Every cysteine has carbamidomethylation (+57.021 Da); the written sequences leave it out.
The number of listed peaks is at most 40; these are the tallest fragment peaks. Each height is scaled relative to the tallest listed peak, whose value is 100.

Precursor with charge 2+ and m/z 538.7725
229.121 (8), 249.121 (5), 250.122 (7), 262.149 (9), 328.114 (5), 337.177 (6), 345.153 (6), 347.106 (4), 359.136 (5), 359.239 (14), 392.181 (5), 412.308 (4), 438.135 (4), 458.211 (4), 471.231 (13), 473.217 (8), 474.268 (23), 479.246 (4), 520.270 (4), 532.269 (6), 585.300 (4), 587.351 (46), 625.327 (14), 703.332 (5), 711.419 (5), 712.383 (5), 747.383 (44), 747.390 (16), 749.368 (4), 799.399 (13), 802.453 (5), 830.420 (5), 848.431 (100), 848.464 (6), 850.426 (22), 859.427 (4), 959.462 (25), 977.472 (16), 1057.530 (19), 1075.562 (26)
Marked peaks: 229.121 b2 | 359.239 y3 | 474.268 y4 | 587.351 y5 | 747.383 y6 | 830.420 y7-H2O | 848.431 y7 | 959.462 y8-H2O | 977.472 y8
Assignment: VETCIDAIR - confident
Formula: C44H77N13O16S
Calculated monoisotopic mass: 1075.5332 Da
Explained intensity: 53%
Cleavages seen: 6 of 8
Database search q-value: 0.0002
Precursor neutral mass: 1075.530 Da
Order not fixed by the main ion series: A7-R9

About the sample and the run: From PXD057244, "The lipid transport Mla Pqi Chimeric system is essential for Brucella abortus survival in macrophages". Sampled organism(s): Brucella abortus. The digesting enzyme was trypsin. Data acquired on timsTOF Pro.